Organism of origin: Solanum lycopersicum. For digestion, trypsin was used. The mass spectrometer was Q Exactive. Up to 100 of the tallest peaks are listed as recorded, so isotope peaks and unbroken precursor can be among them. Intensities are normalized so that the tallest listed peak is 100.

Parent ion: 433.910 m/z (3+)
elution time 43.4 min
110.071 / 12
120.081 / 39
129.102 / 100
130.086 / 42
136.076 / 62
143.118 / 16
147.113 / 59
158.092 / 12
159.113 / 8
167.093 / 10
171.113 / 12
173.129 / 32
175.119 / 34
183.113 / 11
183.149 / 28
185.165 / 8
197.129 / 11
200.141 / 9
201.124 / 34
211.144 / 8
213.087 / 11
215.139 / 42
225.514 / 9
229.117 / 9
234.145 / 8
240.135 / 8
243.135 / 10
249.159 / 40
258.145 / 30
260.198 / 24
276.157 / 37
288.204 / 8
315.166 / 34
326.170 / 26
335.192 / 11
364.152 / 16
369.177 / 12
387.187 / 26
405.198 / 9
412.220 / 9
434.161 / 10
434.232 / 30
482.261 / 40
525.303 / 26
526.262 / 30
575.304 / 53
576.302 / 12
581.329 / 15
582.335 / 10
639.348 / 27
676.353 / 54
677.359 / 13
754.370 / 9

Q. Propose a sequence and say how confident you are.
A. AKDPIVTGIEEK
Certainty: 0.99

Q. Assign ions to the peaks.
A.
- y1-H2O, 129.102
- y1, 147.113
- y6, 676.353
- y5, 575.304
- y1-NH3, 130.086
- y2, 276.157
- b3, 315.166
- y2-H2O, 258.145
- int. DPI, 326.170
- y3-H2O, 387.187
- b5, 525.303
- y6 M+1, 677.359
- y5 M+1, 576.302
- b2-NH3, 183.113
- b4, 412.220
- b2, 200.141
- y3, 405.198

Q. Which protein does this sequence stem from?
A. procollagen-proline 4-dioxygenase (LOC101244118, A0A3Q7F1K2), residues 94 to 105.